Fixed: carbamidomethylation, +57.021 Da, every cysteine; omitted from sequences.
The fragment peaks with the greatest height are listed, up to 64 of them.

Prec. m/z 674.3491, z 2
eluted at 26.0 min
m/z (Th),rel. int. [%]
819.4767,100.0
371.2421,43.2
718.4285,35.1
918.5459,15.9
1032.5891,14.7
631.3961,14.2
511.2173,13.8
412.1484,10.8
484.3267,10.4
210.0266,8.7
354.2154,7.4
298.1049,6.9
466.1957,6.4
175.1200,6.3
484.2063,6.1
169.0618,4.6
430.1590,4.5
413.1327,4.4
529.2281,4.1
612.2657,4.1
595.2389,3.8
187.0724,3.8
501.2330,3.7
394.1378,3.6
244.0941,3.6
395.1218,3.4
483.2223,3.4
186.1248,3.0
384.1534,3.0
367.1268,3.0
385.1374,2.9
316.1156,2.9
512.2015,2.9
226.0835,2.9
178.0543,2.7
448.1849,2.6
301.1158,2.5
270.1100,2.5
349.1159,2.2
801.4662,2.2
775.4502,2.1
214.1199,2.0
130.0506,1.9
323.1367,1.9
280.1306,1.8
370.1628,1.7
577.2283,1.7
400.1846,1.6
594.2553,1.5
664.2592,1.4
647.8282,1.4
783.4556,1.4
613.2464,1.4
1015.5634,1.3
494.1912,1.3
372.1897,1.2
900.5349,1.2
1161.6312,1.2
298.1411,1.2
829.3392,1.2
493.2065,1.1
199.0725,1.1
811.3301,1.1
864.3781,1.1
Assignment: EGENVTSFIPVR
Confidence: 99%
PTMs: none; Cleavages seen: 9 of 11; Observed mass: 1346.684 Da; Residues whose order the peaks leave open: E1-G2, P10-V11
Assignments:
b2-H2O+	169.0618
y1+	175.1200
int(NV-CO)	186.1248
b2+	187.0724
int(NV)	214.1199
int(EN-H2O)	226.0835
int(EN)	244.0941
b3-H2O+	298.1049
int(GEN)	301.1158
b3+	316.1156
y3-NH3+	354.2154
y3+	371.2421
int(GENV)	400.1846
b4-H2O+	412.1484
b4-NH3+	413.1327
b4+	430.1590
y4+	484.3267
a5+	501.2330
b5-H2O+	511.2173
b5-NH3+	512.2015
b5+	529.2281
b6-H2O+	612.2657
b6-NH3+	613.2464
y5+	631.3961
y6+	718.4285
y7-H2O+	801.4662
y7+	819.4767
b8+	864.3781
y8-H2O+	900.5349
y8+	918.5459
y9-NH3+	1015.5634
y9+	1032.5891
y10+	1161.6312

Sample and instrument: The sample is from Candidatus Kuenenia stuttgartensis. The peptides result from digestion with trypsin. Spectra were acquired by HCD fragmentation; the instrument was Orbitrap Fusion.